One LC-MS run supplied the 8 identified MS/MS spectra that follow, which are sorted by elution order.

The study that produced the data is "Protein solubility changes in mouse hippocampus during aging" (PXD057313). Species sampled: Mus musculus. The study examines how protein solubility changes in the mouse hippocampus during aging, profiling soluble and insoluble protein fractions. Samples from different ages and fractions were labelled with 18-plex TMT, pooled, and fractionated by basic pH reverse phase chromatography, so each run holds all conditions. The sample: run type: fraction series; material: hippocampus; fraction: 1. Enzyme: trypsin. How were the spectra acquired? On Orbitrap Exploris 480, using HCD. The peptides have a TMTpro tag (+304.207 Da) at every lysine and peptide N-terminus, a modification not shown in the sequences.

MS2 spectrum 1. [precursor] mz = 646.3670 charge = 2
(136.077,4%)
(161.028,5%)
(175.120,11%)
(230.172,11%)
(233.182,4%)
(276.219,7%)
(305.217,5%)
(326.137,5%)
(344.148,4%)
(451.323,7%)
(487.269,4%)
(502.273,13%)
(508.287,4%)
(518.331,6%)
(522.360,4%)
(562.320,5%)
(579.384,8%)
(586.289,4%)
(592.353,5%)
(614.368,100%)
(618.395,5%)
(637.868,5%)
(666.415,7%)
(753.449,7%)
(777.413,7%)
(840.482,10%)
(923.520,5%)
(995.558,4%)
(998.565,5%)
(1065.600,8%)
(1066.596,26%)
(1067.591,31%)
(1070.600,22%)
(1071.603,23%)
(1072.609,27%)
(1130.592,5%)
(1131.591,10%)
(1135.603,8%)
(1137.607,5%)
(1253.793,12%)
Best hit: M[+15.9949]SSSGAK (90%)
Elemental formula: C41[13C]14H96N10[15N]4O18S
Monoisotopic mass: 1290.7099 Da
Precursor mass error: +7.4 ppm
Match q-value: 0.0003
Protein match: 2',3'-cyclic-nucleotide 3'-phosphodiesterase (Cnp, P16330)
Protein's organism: Mus musculus
Fragment matches:
305.217,cleaved tag
451.323,y1
522.360,y2
562.320,b3-CH4SO
579.384,y3
614.368,prec-CH4SO(2+)
666.415,y4
753.449,y5
777.413,b6-CH4SO
840.482,y6

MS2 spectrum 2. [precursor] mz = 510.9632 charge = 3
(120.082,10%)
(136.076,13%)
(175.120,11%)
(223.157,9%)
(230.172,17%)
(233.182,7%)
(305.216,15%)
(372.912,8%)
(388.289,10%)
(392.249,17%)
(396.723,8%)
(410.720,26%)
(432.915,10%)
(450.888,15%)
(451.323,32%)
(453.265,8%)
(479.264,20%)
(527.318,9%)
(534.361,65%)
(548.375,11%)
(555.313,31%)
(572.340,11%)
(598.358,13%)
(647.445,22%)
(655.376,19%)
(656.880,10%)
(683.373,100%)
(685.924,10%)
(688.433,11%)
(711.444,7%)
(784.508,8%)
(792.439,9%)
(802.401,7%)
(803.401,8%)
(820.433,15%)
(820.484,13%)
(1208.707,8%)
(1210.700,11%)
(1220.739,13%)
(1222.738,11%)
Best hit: SYQHIM[+15.9949]K (99%)
Elemental formula: C56[13C]14H113N13[15N]4O18S
Monoisotopic mass: 1529.8521 Da
Precursor mass error: +10.2 ppm
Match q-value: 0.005
Protein match: Ras-related protein Rab-15 (Rab15, Q8K386)
Protein's organism: Mus musculus
Fragment matches:
136.076,imm Y
305.216,cleaved tag
392.249,b1
410.720,b4(2+)
451.323,y1
527.318,a2
534.361,y2-CH4SO
555.313,b2
598.358,y2
647.445,y3-CH4SO
655.376,a3
683.373,b3
711.444,y3
784.508,y4-CH4SO
792.439,a4
803.401,b4-NH3
820.433,b4

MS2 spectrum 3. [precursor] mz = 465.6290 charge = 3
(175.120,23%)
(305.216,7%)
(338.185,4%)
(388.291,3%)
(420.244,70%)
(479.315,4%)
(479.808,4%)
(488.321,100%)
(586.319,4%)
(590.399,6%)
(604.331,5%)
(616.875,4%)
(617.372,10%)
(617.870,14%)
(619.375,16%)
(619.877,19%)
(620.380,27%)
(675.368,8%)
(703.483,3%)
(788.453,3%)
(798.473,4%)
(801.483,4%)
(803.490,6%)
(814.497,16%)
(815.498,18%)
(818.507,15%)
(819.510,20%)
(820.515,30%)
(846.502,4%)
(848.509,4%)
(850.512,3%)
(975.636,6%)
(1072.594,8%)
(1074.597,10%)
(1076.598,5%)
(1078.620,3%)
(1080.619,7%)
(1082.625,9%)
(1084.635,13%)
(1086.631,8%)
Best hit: DPSALKR (99%)
Elemental formula: C49[13C]14H109N13[15N]4O17
Monoisotopic mass: 1393.8538 Da
Precursor mass error: +8.1 ppm
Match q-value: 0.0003
Protein match: Eukaryotic translation initiation factor 4 gamma 3 (Eif4g3, Q80XI3)
Protein's organism: Mus musculus
Fragment matches:
175.120,y1
305.216,cleaved tag
420.244,b1
479.315,y6-H2O(2+)
479.808,y6-NH3(2+)
488.321,y6(2+)
586.319,b3-H2O
590.399,y2-NH3
604.331,b3
675.368,b4
703.483,y3-NH3
788.453,b5
975.636,y6

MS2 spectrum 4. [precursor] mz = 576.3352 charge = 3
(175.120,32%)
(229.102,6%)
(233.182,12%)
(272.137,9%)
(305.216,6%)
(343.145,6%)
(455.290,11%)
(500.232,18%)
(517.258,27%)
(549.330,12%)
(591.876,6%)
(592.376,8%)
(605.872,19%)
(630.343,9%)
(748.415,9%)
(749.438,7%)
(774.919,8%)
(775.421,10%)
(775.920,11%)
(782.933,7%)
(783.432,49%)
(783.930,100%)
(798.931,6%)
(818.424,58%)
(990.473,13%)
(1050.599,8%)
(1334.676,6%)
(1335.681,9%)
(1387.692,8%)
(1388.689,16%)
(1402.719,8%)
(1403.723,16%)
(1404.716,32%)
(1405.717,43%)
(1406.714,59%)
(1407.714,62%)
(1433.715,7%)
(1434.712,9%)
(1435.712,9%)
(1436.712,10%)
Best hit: KGDSTLPMNR (99%)
Elemental formula: C61[13C]14H129N17[15N]4O22S
Monoisotopic mass: 1725.9693 Da
Precursor mass error: +8.4 ppm
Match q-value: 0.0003
Protein match: Glutamate receptor ionotropic, NMDA 2A (Grin2a, P35436)
Protein's organism: Mus musculus
Fragment matches:
175.120,y1
272.137,y2-NH3
305.216,cleaved tag
343.145,internal PMN
455.290,b3(2+)
500.232,y4-NH3
517.258,y4
549.330,b5(2+)
605.872,b6(2+)
630.343,y5
818.424,y7
990.473,y9

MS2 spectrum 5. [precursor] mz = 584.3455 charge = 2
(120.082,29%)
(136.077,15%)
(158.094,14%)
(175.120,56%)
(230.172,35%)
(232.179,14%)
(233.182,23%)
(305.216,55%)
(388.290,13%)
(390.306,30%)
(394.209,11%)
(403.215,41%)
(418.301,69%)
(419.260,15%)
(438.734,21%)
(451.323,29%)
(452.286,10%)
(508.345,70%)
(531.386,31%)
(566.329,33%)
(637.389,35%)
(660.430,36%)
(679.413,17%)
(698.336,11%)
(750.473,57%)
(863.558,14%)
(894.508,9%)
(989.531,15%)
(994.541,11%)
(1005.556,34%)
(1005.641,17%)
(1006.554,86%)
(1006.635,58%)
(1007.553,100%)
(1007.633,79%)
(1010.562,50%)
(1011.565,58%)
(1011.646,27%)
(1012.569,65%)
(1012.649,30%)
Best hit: NFIQSVR (90%)
Elemental formula: C46[13C]7H87N13[15N]2O14
Monoisotopic mass: 1166.6732 Da
Precursor mass error: +2.7 ppm
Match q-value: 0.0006
Protein match: Histone deacetylase complex subunit SAP30L (Sap30l, Q5SQF8)
Protein's organism: Mus musculus
Fragment matches:
120.082,imm F
158.094,y1-NH3
175.120,y1
305.216,cleaved tag
419.260,b1
566.329,b2
679.413,b3
894.508,b5

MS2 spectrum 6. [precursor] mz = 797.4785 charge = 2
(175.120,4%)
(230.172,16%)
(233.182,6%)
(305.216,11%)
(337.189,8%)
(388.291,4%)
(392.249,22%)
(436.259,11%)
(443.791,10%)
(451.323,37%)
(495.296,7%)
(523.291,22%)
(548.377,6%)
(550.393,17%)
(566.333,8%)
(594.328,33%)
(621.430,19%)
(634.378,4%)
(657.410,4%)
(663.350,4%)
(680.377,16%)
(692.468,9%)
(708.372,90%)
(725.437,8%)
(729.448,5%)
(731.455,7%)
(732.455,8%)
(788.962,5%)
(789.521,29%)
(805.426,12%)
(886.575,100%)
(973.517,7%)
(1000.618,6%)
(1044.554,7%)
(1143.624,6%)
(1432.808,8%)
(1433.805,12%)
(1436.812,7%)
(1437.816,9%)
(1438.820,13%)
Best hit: SMANPPAAVK (90%)
Elemental formula: C58[13C]14H122N14[15N]4O19S
Monoisotopic mass: 1592.9205 Da
Precursor mass error: +13.7 ppm
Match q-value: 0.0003
Protein match: Cytoplasmic dynein 1 heavy chain 1 (Dync1h1, Q9JHU4)
Protein's organism: Mus musculus
Fragment matches:
305.216,cleaved tag
337.189,internal PPAA
392.249,b1
436.259,internal PPAAV
443.791,y6(2+)
451.323,y1
495.296,a2
523.291,b2
550.393,y2
566.333,a3
594.328,b3
621.430,y3
680.377,a4
692.468,y4
708.372,b4
788.962,prec-NH3(2+)
789.521,y5
805.426,b5
886.575,y6
973.517,b7
1000.618,y7
1044.554,b8
1143.624,b9

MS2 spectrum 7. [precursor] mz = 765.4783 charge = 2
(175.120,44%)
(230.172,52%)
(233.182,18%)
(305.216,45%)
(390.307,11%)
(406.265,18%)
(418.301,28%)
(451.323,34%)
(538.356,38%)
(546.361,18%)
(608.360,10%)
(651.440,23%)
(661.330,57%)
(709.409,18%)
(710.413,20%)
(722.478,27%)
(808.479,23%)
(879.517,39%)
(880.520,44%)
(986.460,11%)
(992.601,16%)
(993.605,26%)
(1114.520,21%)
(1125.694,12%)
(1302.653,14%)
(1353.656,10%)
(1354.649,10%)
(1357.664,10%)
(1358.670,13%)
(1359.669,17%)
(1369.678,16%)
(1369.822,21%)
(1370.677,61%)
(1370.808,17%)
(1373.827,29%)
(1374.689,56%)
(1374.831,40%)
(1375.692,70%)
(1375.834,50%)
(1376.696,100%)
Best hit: TTTTVAISK (99%)
Elemental formula: C55[13C]14H122N12[15N]4O21
Monoisotopic mass: 1528.9322 Da
Precursor mass error: +6.5 ppm
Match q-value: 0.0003
Protein match: Diphosphomevalonate decarboxylase (Mvd, Q99JF5)
Protein's organism: Mus musculus
Fragment matches:
305.216,cleaved tag
406.265,b1
451.323,y1
538.356,y2
608.360,b3
651.440,y3
709.409,b4
722.478,y4
808.479,b5
879.517,b6
880.520,b6 isotope
992.601,b7

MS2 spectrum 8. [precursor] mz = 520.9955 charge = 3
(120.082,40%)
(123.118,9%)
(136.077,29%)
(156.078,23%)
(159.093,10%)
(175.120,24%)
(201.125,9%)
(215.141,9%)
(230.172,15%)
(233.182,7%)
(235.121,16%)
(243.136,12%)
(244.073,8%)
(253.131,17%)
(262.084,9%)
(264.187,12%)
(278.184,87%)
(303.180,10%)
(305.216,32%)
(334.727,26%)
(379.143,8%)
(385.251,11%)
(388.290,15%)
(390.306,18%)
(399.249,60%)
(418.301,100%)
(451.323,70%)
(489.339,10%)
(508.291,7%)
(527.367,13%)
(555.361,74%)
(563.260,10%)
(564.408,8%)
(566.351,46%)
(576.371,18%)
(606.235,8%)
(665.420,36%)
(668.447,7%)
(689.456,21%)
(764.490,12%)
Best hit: IHLEVVDK (99%)
Elemental formula: C59[13C]14H123N13[15N]4O19
Monoisotopic mass: 1559.9532 Da
Precursor mass error: +7.3 ppm
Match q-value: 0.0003
Protein match: Sodium channel regulatory subunit beta-1 (Scn1b, P97952)
Protein's organism: Mus musculus
Fragment matches:
215.141,internal LE-CO
243.136,internal LE
278.184,b2(2+)
305.216,cleaved tag
334.727,b3(2+)
390.306,a1
399.249,b4(2+)
418.301,b1
451.323,y1
527.367,a2
555.361,b2
566.351,y2
665.420,y3
668.447,b3
764.490,y4